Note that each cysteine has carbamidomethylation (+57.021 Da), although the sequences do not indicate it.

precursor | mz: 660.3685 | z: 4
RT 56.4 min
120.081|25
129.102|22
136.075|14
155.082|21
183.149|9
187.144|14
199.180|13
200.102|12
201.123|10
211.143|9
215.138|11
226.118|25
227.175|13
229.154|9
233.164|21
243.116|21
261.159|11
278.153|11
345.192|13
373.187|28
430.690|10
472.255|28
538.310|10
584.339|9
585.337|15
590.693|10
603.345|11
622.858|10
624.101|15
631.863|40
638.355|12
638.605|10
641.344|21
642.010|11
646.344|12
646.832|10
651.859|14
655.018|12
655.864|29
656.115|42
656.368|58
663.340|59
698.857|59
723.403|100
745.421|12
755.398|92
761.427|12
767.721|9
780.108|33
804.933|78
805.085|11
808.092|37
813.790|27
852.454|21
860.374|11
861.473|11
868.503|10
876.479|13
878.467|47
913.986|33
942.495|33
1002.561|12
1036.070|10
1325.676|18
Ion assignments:
187.144: y3^2+
1002.561: y8
1036.070: y19^2+
723.403: y20^3+
780.108: y22^3+
813.790: y23^3+
200.102: b3
129.102: y1-H2O
585.337: y10-NH3^2+
878.467: b19-H2O^2+
655.864: p-H2O^4+
656.115: p-NH3^4+
136.075: Y immonium
656.368: p-NH3^4+ isotope
Candidate peptides:
1) AGATGLPPTGKDISVSLAHELYSLLK (60%)
Neutral mass: 2637.445 Da

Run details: Experimental condition: run type: standard. Peptides were fragmented with HCD. The sample consists of synthetic peptides.